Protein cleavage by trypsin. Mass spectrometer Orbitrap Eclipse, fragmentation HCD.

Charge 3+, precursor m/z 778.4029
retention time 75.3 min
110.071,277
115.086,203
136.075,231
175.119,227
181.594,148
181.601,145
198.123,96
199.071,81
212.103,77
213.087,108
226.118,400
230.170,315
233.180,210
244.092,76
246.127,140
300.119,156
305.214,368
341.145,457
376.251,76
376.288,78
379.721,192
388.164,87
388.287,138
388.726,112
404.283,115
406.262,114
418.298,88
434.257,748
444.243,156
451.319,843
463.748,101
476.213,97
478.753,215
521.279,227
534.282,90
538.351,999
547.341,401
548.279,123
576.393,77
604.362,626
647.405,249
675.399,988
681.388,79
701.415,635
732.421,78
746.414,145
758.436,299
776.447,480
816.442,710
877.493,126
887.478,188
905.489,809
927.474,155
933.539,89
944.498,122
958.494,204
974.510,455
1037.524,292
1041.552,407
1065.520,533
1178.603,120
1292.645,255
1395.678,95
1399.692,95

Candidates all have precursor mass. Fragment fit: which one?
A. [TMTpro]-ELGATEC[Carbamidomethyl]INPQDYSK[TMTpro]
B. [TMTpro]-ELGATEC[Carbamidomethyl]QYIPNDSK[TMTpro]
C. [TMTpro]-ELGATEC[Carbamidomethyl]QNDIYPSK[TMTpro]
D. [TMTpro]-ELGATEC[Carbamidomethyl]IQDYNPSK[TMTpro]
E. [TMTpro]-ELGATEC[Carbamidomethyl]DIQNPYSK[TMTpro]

(A)
Per candidate, the matched b and y ions number 16 for A, 9 for B, 9 for C, 10 for D and 10 for E.

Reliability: 0.99
Identified fragments:
451.319,y1
538.351,y2
701.415,y3
816.442,y4
944.498,y5
1041.552,y6
521.279,y6(2+)
434.257,b1
547.341,b2
604.362,b3
675.399,b4
776.447,b5
905.489,b6
1065.520,b7
1178.603,b8
1292.645,b9
927.474,y5-NH3
463.748,y5-H2O(2+)
758.436,b5-H2O
887.478,b6-H2O
406.262,a1
647.405,a4
877.493,a6
1037.524,a7
198.123,internal PQ-CO
212.103,internal NP
226.118,internal PQ
244.092,internal QD
341.145,internal PQD
388.164,internal C[Carbamidomethyl]IN
136.075,Y immonium
305.214,whole tag